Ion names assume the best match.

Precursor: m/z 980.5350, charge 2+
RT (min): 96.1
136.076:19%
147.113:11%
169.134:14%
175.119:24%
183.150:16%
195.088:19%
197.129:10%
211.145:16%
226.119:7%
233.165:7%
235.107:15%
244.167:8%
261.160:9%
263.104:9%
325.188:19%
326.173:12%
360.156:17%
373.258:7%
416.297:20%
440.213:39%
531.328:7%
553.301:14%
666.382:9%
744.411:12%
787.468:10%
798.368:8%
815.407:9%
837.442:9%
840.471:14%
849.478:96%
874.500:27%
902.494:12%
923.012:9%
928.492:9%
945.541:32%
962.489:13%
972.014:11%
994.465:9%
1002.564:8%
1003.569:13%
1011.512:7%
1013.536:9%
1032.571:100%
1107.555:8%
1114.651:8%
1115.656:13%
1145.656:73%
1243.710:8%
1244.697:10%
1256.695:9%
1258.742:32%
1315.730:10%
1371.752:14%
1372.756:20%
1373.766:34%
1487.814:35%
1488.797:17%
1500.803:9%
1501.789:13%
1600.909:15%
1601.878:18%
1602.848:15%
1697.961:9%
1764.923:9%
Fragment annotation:
175.12	y1
416.30	y3
531.33	y4
874.50	y7
945.54	y8
1032.57	y9
1145.66	y10
1258.74	y11
1373.77	y12
1487.81	y13
744.41	y13++
1600.91	y14
1697.96	y15
849.48	y15++
923.01	y16++
263.10	b2
360.16	b3
840.47	y15-H2O++
798.37	b7-NH3
235.11	a2
972.01	precursor-NH3++
183.15	internal PL-CO
211.15	internal PL
325.19	internal PLN
440.21	internal PLND
553.30	internal PLNDL
666.38	internal PLNDLL
Rank 1: DFPLNDLLSATELDKIR
Reliability: fairly confident
Could also be: nothing close
PTMs: none
Error: +12.3 ppm
Intensity explained: 63%
Cleavages seen: 13 of 16

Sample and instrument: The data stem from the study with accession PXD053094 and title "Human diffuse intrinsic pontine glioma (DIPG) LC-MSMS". In terms of species, the sample is from Homo sapiens. Sample details: material: anti-Flag immunoprecipitate from whole-cell lysate; extract: Flag affinity pull-down, SDS-PAGE gel bands. Digest: trypsin. Acquisition details: instrument Q Exactive HF, fragmentation HCD.